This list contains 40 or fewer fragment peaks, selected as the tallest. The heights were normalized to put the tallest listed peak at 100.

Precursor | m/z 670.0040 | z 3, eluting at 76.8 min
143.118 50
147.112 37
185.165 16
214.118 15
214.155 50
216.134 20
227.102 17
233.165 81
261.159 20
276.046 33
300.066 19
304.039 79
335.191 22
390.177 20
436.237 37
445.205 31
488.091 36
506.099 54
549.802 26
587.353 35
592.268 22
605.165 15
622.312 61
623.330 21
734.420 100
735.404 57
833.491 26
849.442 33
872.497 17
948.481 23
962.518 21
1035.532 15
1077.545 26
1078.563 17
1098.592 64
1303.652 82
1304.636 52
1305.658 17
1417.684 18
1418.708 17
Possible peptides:
#1 IFDSKNPEDLNIWTSTK, probability 0.99
Modifications: none | Molecular formula: C90H138N22O30 | Calculated monoisotopic mass: 2006.9949 Da | Precursor error: -2.4 ppm | Bond coverage: 11 of 16 | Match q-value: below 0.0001 | From protein: Ceramide-binding protein SVF1 (SVF1, Q05515) | Position in protein: 94-110 | Species: Saccharomyces cerevisiae | Observed mass: 2006.990 Da | Order taken from the database: I1-F2, D3-K5, P7-E8, S15-T16
Peaks accounted for: y11 at 1303.652, a2 at 233.165, y5 at 622.312, y6 at 735.404, y4 at 436.237, y1 at 147.112, y7 at 849.442, b4-18 at 445.205, y9 at 1077.545, y3 at 335.191, y8 at 962.518, b2 at 261.159, y12 at 1417.684

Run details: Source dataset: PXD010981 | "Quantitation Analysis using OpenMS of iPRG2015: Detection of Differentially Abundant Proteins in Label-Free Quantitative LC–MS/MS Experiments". The analysed material came from Saccharomyces cerevisiae. Benchmark study testing how statistical analysis affects the detection of differentially abundant proteins in label-free LC-MS/MS. Four samples with a constant yeast tryptic digest background were spiked with six proteins at different known amounts, and each sample was analysed in three acquisitions. This project holds the OpenMS analysis exported to mzTab. Sample details: strain: S288c (ATCC 204508); material: tryptic digest of whole cells with spiked-in protein digests; spike-in mixture: sample 1. Cleaved with trypsin. Data were collected with HCD fragmentation on Q Exactive.